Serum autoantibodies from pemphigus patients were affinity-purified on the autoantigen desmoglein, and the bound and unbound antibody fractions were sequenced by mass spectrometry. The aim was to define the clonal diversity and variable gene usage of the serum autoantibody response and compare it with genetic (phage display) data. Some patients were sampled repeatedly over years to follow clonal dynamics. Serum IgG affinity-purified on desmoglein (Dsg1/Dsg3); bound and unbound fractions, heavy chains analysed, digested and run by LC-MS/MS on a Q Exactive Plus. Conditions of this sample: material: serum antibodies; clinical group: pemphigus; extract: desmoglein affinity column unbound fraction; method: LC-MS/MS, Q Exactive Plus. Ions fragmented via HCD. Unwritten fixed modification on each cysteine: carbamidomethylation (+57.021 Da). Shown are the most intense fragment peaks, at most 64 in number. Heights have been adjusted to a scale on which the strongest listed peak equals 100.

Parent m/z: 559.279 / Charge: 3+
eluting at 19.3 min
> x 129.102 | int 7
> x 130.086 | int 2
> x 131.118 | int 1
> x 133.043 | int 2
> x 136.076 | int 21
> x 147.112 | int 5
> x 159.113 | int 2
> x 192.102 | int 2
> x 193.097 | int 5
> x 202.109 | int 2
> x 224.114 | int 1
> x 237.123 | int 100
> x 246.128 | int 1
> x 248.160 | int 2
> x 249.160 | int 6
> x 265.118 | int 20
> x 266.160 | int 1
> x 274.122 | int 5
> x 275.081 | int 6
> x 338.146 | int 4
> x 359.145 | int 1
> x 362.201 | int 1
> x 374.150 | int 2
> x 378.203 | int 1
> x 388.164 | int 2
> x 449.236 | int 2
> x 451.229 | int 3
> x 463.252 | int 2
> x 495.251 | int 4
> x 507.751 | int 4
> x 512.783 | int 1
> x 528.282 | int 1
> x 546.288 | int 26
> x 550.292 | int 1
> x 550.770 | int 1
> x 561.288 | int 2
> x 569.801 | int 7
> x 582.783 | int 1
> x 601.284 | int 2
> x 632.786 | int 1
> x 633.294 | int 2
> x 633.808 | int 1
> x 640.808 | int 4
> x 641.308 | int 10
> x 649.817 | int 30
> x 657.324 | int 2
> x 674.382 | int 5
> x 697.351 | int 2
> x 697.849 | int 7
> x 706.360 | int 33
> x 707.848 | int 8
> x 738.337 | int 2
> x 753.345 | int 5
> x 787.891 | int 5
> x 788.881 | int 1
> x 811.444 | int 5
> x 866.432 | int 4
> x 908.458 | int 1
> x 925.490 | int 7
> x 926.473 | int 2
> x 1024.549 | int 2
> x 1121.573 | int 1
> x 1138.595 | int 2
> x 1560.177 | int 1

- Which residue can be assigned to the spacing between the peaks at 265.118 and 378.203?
  They sit 113.085 apart, and that matches leucine or isoleucine (L/I) (residue mass 113.084).

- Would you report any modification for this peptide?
  No, none to report.

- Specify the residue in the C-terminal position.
  K, lysine.

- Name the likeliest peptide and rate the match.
  TYICNVNHKPSNTK
Estimated probability: 0.99

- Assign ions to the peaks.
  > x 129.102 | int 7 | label y(1)-H2O
> x 130.086 | int 2 | label y(1)-NH3
> x 131.118 | int 1 | label n/a
> x 133.043 | int 2 | label imm C(cam)
> x 136.076 | int 21 | label imm Y
> x 147.112 | int 5 | label y(1)
> x 159.113 | int 2 | label n/a
> x 192.102 | int 2 | label n/a
> x 193.097 | int 5 | label n/a
> x 202.109 | int 2 | label n/a
> x 224.114 | int 1 | label n/a
> x 237.123 | int 100 | label a(2)
> x 246.128 | int 1 | label int. IC-CO
> x 248.160 | int 2 | label y(2)
> x 249.160 | int 6 | label n/a
> x 265.118 | int 20 | label b(2)
> x 266.160 | int 1 | label int. HK
> x 274.122 | int 5 | label int. IC
> x 275.081 | int 6 | label int. CN
> x 338.146 | int 4 | label n/a
> x 359.145 | int 1 | label n/a
> x 362.201 | int 1 | label y(3)
> x 374.150 | int 2 | label int. CNV
> x 378.203 | int 1 | label b(3)
> x 388.164 | int 2 | label int. ICN
> x 449.236 | int 2 | label y(4)
> x 451.229 | int 3 | label n/a
> x 463.252 | int 2 | label y(8)++
> x 495.251 | int 4 | label n/a
> x 507.751 | int 4 | label n/a
> x 512.783 | int 1 | label y(9)++
> x 528.282 | int 1 | label y(5)-H2O
> x 546.288 | int 26 | label y(5)
> x 550.292 | int 1 | label n/a
> x 550.770 | int 1 | label n/a
> x 561.288 | int 2 | label y(10)-NH3++
> x 569.801 | int 7 | label y(10)++
> x 582.783 | int 1 | label n/a
> x 601.284 | int 2 | label n/a
> x 632.786 | int 1 | label n/a
> x 633.294 | int 2 | label n/a
> x 633.808 | int 1 | label n/a
> x 640.808 | int 4 | label y(11)-H2O++
> x 641.308 | int 10 | label y(11)-NH3++
> x 649.817 | int 30 | label y(11)++
> x 657.324 | int 2 | label n/a
> x 674.382 | int 5 | label y(6)
> x 697.351 | int 2 | label y(12)-H2O++
> x 697.849 | int 7 | label y(12)-NH3++
> x 706.360 | int 33 | label y(12)++
> x 707.848 | int 8 | label n/a
> x 738.337 | int 2 | label n/a
> x 753.345 | int 5 | label n/a
> x 787.891 | int 5 | label y(13)++
> x 788.881 | int 1 | label n/a
> x 811.444 | int 5 | label y(7)
> x 866.432 | int 4 | label n/a
> x 908.458 | int 1 | label y(8)-NH3
> x 925.490 | int 7 | label y(8)
> x 926.473 | int 2 | label n/a
> x 1024.549 | int 2 | label y(9)
> x 1121.573 | int 1 | label y(10)-NH3
> x 1138.595 | int 2 | label y(10)
> x 1560.177 | int 1 | label n/a

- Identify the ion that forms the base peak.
  It is a(2) at m/z 237.123: the first 2 residues (TY), charge 1+, minus CO.

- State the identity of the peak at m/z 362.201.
  It is y(3) at m/z 362.201: the last 3 residues (NTK), charge 1+.

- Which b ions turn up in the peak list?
  b2 and b3.

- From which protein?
  Immunoglobulin gamma-1 heavy chain (P0DOX5), residues 199 to 212; it is shared, with other genes numbering 1.